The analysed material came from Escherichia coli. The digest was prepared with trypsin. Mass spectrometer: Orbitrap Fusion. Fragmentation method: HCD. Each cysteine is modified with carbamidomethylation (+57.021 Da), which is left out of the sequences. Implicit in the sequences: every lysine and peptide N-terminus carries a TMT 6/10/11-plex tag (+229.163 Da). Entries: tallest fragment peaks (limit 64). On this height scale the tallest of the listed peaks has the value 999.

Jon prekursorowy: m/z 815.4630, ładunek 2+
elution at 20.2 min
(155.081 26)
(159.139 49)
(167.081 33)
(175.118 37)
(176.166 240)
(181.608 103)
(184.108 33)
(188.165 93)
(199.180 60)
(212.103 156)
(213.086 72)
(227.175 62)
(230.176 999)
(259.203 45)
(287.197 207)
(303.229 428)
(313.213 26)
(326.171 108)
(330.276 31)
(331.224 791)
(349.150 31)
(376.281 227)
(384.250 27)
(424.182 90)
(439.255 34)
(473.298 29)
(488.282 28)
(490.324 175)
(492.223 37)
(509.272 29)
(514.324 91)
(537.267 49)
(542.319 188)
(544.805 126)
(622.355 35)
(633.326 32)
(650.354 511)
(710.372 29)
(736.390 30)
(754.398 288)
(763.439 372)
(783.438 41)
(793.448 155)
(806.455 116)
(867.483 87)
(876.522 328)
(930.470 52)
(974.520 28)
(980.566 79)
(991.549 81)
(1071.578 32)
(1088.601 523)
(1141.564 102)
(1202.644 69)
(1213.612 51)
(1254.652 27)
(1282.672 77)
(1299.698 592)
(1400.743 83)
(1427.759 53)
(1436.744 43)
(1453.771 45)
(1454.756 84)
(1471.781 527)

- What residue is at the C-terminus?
  That is lysine (K).

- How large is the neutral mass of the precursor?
  From (m/z − 1.00728) × 2 we get 1628.911 Da.

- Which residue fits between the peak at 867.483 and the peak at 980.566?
  Here the gap is 113.083, a match for leucine or isoleucine (L/I) with its residue mass of 113.084.

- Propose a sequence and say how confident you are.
  TPNPDILCNK, probability 99%

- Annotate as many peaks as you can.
  m/z 184.108: int PN-CO
m/z 199.180: int IL-CO
m/z 212.103: int PN
m/z 213.086: int PD
m/z 227.175: int IL
m/z 303.229: a1
m/z 326.171: int PDI
m/z 331.224: b1
m/z 376.281: y1
m/z 424.182: int PNPD
m/z 439.255: int PDIL
m/z 473.298: y2-NH3
m/z 490.324: y2
m/z 514.324: a3
m/z 537.267: int PNPDI
m/z 542.319: b3
m/z 544.805: y7++
m/z 633.326: y3-NH3
m/z 650.354: y3
m/z 736.390: b5-H2O
m/z 754.398: b5
m/z 763.439: y4
m/z 806.455: prec-H2O++
m/z 867.483: b6
m/z 876.522: y5
m/z 974.520: y6-NH3
m/z 980.566: b7
m/z 991.549: y6
m/z 1071.578: y7-NH3
m/z 1088.601: y7
m/z 1202.644: y8
m/z 1254.652: b9
m/z 1282.672: y9-NH3
m/z 1299.698: y9

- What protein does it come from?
  tRNA-specific 2-thiouridylase MnmA (mnmA, Q8X735), residues 95 to 104.

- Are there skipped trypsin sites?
  Count: 0.

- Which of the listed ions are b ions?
  b1, b3, b5, b6, b7 and b9.

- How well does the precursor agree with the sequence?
  Since the calculated m/z is 815.4554, the error works out to +9.4 ppm.